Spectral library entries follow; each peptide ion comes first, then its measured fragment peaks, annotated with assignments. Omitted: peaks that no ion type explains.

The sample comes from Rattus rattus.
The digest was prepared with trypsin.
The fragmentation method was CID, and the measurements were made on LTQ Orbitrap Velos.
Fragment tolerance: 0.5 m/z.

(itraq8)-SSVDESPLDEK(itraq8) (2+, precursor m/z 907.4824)
(392.35, 1223)(b1+)  (451.40, 2709)(y1+)  (461.32, 1031)(b2-H2O+)  (479.33, 1021)(b2+)  (560.35, 1024)(b3-H2O+)
(562.34, 2572)(y2-H2O+)  (578.36, 1486)(b3+)  (580.38, 6561)(y2+)  (581.39, 1141)(y2+ isotope)  (675.44, 1021)(b4-H2O+)
(693.44, 10000)(b4+)  (694.44, 2003)(b4+ isotope)  (822.51, 5114)(b5+)  (823.50, 1105)(b5+ isotope)  (909.50, 1672)(b6+)
(992.66, 3603)(y6+)  (993.66, 1125)(y6+ isotope)  (1103.63, 2330)(y7-H2O+)  (1119.61, 1623)(b8+)  (1121.64, 5040)(y7+)
(1122.65, 1809)(y7+ isotope)  (1216.64, 903)(b9-H2O+)  (1234.64, 9125)(b9+)  (1235.62, 4309)(b9+ isotope)  (1236.64, 2908)(y8+)
(1237.67, 1095)(y8+ isotope)  (1363.66, 1941)(b10+)  (1364.68, 1237)(b10+ isotope)  (1422.67, 1758)(y10+)
Confidence in the match: almost certain

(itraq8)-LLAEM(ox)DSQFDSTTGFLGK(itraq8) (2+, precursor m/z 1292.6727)
(418.32, 3480)(b1+)  (451.35, 1535)(y1+)  (508.33, 3308)(y2+)  (531.26, 4073)(b2+)  (602.39, 2780)(b3+)
(621.44, 1729)(y3+)  (731.49, 2673)(b4+)  (825.48, 3086)(y5+)  (926.66, 2710)(y6+)  (993.59, 5574)(b6+)
(994.55, 1257)(b6+ isotope)  (1027.64, 1695)(y7+)  (1114.69, 10000)(y8+)  (1115.67, 4412)(y8+ isotope)  (1208.55, 1795)(b8+)
(1229.65, 2200)(y9+)  (1230.72, 1381)(y9+ isotope)  (1376.73, 2640)(y10+)  (1377.78, 2028)(y10+ isotope)  (1470.61, 7283)(b10+)
(1471.66, 5387)(b10+ isotope)  (1591.73, 7204)(y12+)  (1592.74, 7306)(y12+ isotope)  (1706.84, 1376)(y13+)  (1963.73, 1732)(b15+)
Confidence in the match: almost certain

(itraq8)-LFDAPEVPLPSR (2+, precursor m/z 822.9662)
(342.29, 402)(y3-NH3+)  (359.32, 462)(y3+)  (390.42, 501)(a1+)  (418.38, 3203)(b1+)  (419.37, 305)(b1+ isotope)
(537.41, 533)(a2+)  (552.42, 408)(y5-NH3+)  (565.43, 1216)(b2+)  (569.41, 2505)(y5+)  (570.40, 636)(y5+ isotope)
(668.51, 4697)(y6+)  (669.53, 1160)(y6+ isotope)  (680.49, 8579)(b3+)  (681.46, 1857)(b3+ isotope)  (751.56, 2334)(b4+)
(752.51, 790)(b4+ isotope)  (894.63, 4324)(y8+)  (895.62, 1538)(y8+ isotope)  (947.60, 422)(y9-H2O+)  (965.65, 10000)(y9+)
(966.65, 4575)(y9+ isotope)  (977.63, 2344)(b6+)  (978.62, 811)(b6+ isotope)  (1076.67, 1547)(b7+)  (1077.63, 776)(b7+ isotope)
(1080.64, 2209)(y10+)  (1081.63, 1208)(y10+ isotope)  (1227.65, 4551)(y11+)  (1228.66, 2400)(y11+ isotope)  (1286.72, 558)(b9+)
(1287.71, 311)(b9+ isotope)
Confidence in the match: almost certain

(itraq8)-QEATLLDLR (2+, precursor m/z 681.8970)
(271.28, 489)(y2-NH3+)  (288.32, 8032)(y2+)  (403.37, 260)(y3+)  (433.38, 1411)(b1+)  (516.28, 257)(y4+)
(534.37, 294)(a2+)  (562.39, 1110)(b2+)  (629.50, 397)(y5+)  (633.42, 706)(b3+)  (716.57, 396)(b4-H2O+)
(730.56, 555)(y6+)  (734.60, 405)(b4+)  (801.60, 1576)(y7+)  (802.58, 467)(y7+ isotope)  (829.66, 258)(b5-H2O+)
(847.63, 946)(b5+)  (848.60, 216)(b5+ isotope)  (912.74, 407)(y8-H2O+)  (930.61, 1826)(y8+)  (931.61, 621)(y8+ isotope)
(960.67, 604)(b6+)  (961.79, 261)(b6+ isotope)  (1057.75, 352)(b7-H2O+)  (1058.70, 3000)(b7-NH3+)  (1059.68, 1388)(b7-NH3+ isotope)
(1075.67, 10000)(b7+)  (1076.66, 4160)(b7+ isotope)
Confidence in the match: almost certain